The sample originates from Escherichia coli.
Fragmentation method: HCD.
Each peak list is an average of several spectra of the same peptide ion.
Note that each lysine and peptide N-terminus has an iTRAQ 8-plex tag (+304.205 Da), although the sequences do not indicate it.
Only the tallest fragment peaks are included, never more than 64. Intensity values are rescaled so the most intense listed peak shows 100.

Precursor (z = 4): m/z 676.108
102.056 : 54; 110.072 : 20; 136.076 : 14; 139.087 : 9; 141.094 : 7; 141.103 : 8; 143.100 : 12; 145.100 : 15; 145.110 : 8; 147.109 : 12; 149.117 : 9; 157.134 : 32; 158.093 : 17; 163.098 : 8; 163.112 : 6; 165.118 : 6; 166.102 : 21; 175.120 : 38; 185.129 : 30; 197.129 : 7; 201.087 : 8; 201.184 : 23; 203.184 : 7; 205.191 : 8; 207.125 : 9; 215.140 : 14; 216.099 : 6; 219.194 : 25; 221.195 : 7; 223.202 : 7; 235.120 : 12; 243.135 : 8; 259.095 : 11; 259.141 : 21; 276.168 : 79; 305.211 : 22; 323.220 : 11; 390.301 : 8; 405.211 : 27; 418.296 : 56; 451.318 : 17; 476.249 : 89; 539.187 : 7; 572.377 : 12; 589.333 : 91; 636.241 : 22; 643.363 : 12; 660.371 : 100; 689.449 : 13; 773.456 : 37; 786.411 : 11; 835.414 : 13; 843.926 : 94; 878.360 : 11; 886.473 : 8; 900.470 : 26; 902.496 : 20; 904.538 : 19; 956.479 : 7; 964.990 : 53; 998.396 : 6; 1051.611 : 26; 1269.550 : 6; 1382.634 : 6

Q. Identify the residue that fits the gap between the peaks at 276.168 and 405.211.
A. The interval measures 129.043 and matches glutamate (E), residue mass 129.043.

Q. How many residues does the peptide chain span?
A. The peptide is 22 residues long.

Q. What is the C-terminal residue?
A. Arginine (R)

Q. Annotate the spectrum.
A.
mz,ion
175.120,y1 +R
276.168,y2 +T
405.211,y3 +E
476.249,y4 +A
589.333,y5 +L
660.371,y6 +A
773.456,y7 +I
902.496,y8 +E
418.296,b1 +I
689.449,b4 +ATV
904.538,b6 +TN
1051.611,b7 +F
643.363,b9++ +PH
786.411,b12++ +GND
843.926,b13++ +D
900.470,b14++ +I
964.990,b15++ +E
158.093,y1-NH3
259.141,y2-NH3
572.377,b3-H2O
835.414,b13-NH3++
390.301,a1
157.134,internal IA-CO
185.129,internal IA
201.087,internal AE
207.125,internal PH-CO
215.140,internal IE-CO
216.099,internal TN
235.120,internal PH
243.135,internal IE
636.241,internal PHGNDD
102.056,imm E
110.072,imm H
305.211,tag ion

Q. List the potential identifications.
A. IATVTNFPHGNDDIEIALAETR - very strong, 99%

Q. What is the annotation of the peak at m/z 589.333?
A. The peak at m/z 589.333 is the ion y5, which here means the last 5 residues (LAETR), charge 1+.